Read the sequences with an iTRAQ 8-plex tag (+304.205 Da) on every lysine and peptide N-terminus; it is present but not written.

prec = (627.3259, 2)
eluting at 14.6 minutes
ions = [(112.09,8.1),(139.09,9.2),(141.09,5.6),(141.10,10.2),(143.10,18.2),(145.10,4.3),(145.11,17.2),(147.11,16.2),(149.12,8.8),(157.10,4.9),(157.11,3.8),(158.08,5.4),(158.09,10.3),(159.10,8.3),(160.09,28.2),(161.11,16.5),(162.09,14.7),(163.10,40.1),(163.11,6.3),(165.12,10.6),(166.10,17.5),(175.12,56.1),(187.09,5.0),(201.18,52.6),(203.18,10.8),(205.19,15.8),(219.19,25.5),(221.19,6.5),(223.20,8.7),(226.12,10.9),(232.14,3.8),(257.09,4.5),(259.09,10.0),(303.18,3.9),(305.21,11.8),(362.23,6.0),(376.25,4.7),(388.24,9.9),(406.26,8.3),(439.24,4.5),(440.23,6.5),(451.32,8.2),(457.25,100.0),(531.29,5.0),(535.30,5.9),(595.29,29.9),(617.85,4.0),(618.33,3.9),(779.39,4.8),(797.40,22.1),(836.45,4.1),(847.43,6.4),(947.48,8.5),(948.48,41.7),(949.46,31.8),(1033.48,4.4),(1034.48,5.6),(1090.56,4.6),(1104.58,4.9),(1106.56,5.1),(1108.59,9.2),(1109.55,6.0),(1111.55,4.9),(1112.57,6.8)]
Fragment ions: {"y1": 175.12, "y2": 232.14, "y4": 457.25, "b1": 406.26, "b2": 535.30, "b4": 797.40, "y1-H2O": 157.11, "y1-NH3": 158.09, "y4-H2O": 439.24, "y4-NH3": 440.23, "b4-H2O": 779.39, "imm(R-NH3)": 112.09, "tag ion": 305.21}
Peptide candidates:
1. TEFDPQGR | 99%
PTMs: only the fixed ones
Elemental formula: C47[13C]7H84N15[15N]O18
Precursor error: +1.4 ppm
Intensity explained: 29%
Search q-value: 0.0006
Source protein: Teneurin-2 (A0A3Q1FHW3)
Taxon: Acanthochromis polyacanthus

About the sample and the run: Sample origin: Acanthochromis polyacanthus. Cleaved with trypsin. Instrument: Q Exactive HF.